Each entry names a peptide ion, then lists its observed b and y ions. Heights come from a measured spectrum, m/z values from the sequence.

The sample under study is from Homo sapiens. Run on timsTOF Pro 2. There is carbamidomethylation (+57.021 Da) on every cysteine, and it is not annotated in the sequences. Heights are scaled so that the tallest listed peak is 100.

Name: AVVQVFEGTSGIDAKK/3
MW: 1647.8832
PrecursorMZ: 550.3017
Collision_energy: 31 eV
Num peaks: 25
270.181 56 b(3)
275.208 24 y(2)
346.245 49 y(3)
359.708 74 y(7)++
398.240 93 b(4)
438.743 74 y(9)++
461.272 63 y(4)
497.308 68 b(5)
503.264 34 y(10)++
574.356 58 y(5)
576.798 100 y(11)++
626.333 71 y(12)++
631.377 85 y(6)
644.377 36 b(6)
690.362 92 y(13)++
718.409 78 y(7)
739.896 53 y(14)++
773.419 32 b(7)
819.457 19 y(8)
830.441 43 b(8)
876.479 95 y(9)
931.488 40 b(9)
1005.521 51 y(10)
1152.589 90 y(11)
1251.658 27 y(12)

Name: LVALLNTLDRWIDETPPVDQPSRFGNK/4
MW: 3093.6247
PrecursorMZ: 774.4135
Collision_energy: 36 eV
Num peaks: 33
213.160 20 b(2)
284.197 54 b(3)
311.177 5 y(5)++
318.177 21 y(3)
397.281 74 b(4)
403.219 26 y(7)++
465.246 11 y(4)
467.249 32 y(8)++
510.365 27 b(5)
524.762 18 y(9)++
574.296 16 y(10)++
621.347 7 y(5)
622.823 21 y(11)++
624.408 18 b(6)
648.377 34 b(11)++
671.349 100 y(12)++
721.873 26 y(13)++
786.394 17 y(14)++
805.432 17 y(7)
843.908 57 y(15)++
877.478 21 b(15)++
900.450 19 y(16)++
933.490 31 y(8)
1048.517 20 y(9)
1071.540 24 y(18)++
1109.668 9 b(10)
1147.585 11 y(10)
1185.595 22 y(20)++
1236.119 19 y(21)++
1244.638 36 y(11)
1293.141 15 y(22)++
1341.691 22 y(12)
1349.683 14 y(23)++

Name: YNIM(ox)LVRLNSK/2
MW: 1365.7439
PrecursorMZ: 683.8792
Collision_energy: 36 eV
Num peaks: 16
234.145 45 y(2)
278.114 34 b(2)
348.188 47 y(3)
391.198 58 b(3)
461.272 31 y(4)
538.233 42 b(4)
617.373 41 y(5)
716.441 100 y(6)
750.385 35 b(6)
829.525 41 y(7)
906.487 49 b(7)
976.561 38 y(8)
1019.571 26 b(8)
1089.645 72 y(9)
1133.614 64 b(9)
1203.688 15 y(10)

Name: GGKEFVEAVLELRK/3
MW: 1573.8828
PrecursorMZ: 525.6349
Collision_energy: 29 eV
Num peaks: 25
303.214 19 y(2)
329.716 27 y(5)++
372.188 21 b(4)
374.187 21 b(7)++
379.250 41 y(6)++
409.706 27 b(8)++
414.769 24 y(7)++
416.298 23 y(3)
479.290 12 y(8)++
519.256 30 b(5)
528.824 35 y(9)++
545.341 90 y(4)
602.358 30 y(10)++
618.325 40 b(6)
658.425 100 y(5)
666.880 45 y(11)++
730.927 21 y(12)++
747.367 26 b(7)
757.493 31 y(6)
818.404 12 b(8)
828.530 32 y(7)
917.473 23 b(9)
957.573 11 y(8)
1030.557 12 b(10)
1056.641 11 y(9)

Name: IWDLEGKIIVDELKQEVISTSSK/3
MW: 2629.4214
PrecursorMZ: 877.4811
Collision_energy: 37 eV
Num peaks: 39
300.171 71 b(2)
415.198 63 b(3)
422.225 43 y(4)
489.759 48 y(9)++
509.257 53 y(5)
528.282 43 b(4)
534.808 50 b(9)++
553.806 54 y(10)++
610.348 67 y(11)++
622.341 40 y(6)
641.856 63 b(11)++
657.324 55 b(5)
674.870 100 y(12)++
706.377 46 b(12)++
721.409 40 y(7)
732.383 41 y(13)++
826.967 64 b(14)++
838.459 60 y(15)++
842.441 48 b(7)
850.452 26 y(8)
890.996 45 b(15)++
895.001 50 y(16)++
955.517 35 b(16)++
955.525 40 b(8)
978.510 27 y(9)
987.560 72 y(18)++
1005.051 30 b(17)++
1052.081 43 y(19)++
1068.609 17 b(9)
1106.605 44 y(10)
1108.623 31 y(20)++
1155.633 29 b(20)++
1166.136 36 y(21)++
1167.677 25 b(10)
1199.149 33 b(21)++
1219.689 37 y(11)
1411.747 22 b(12)
1562.827 26 y(14)
1675.911 29 y(15)

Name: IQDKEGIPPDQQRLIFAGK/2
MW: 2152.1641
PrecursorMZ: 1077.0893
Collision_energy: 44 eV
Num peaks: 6
485.272 31 b(4)
671.336 100 b(6)
784.420 100 b(7)
881.473 44 b(8)
1060.626 25 y(9)
1369.759 36 y(12)

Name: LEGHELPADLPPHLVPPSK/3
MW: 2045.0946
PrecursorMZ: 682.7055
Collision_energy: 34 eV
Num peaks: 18
300.155 45 b(3)
388.701 60 b(7)++
428.250 31 y(4)
437.214 48 b(4)
486.287 81 y(9)++
538.275 47 b(10)++
542.829 74 y(10)++
566.257 27 b(5)
640.403 42 y(6)
679.341 97 b(6)
684.388 100 y(13)++
760.399 98 b(14)++
777.462 42 y(7)
809.933 46 b(15)++
874.515 38 y(8)
962.458 60 b(9)
971.567 28 y(9)
1075.542 46 b(10)

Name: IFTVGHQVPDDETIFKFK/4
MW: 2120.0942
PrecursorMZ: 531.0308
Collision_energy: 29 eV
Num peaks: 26
261.160 24 b(2)
285.176 82 y(4)++
294.181 86 y(2)
362.207 78 b(3)
392.211 100 b(7)++
422.276 35 y(3)
441.745 72 b(8)++
514.277 62 y(8)++
518.297 36 b(5)
569.345 78 y(4)
605.299 64 b(11)++
620.316 87 y(10)++
669.851 14 y(11)++
682.429 37 y(5)
783.415 72 b(7)
783.476 80 y(6)
830.920 51 y(14)++
880.454 75 y(15)++
882.483 54 b(8)
912.519 31 y(7)
914.467 39 b(16)++
930.978 37 y(16)++
1027.546 63 y(8)
1142.573 65 y(9)
1239.626 23 y(10)
1338.694 37 y(11)

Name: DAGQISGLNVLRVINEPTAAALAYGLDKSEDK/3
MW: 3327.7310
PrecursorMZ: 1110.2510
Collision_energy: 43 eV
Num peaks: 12
478.214 55 y(4)
606.309 82 y(5)
718.915 10 b(14)++
889.944 100 y(17)++
891.442 58 y(8)
939.508 96 b(18)++
1054.505 55 y(9)
1219.656 68 b(24)++
1248.166 48 b(25)++
1350.732 65 y(25)++
1422.759 83 y(27)++
1469.785 75 b(29)++

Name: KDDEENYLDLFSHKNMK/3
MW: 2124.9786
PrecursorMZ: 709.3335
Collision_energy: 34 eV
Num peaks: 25
329.179 88 y(5)++
392.196 79 y(3)
447.677 83 b(7)++
488.199 34 b(4)
504.219 100 b(8)++
520.291 41 y(4)
560.284 85 y(9)++
561.733 81 b(9)++
657.350 50 y(5)
731.284 29 b(6)
744.382 16 y(6)
803.855 82 b(13)++
819.901 48 y(13)++
884.422 44 y(14)++
891.451 26 y(7)
894.348 69 b(7)
924.924 54 b(15)++
941.936 78 y(15)++
999.449 76 y(16)++
1004.535 61 y(8)
1119.562 17 y(9)
1122.459 73 b(9)
1232.646 38 y(10)
1235.543 87 b(10)
1606.702 7 b(13)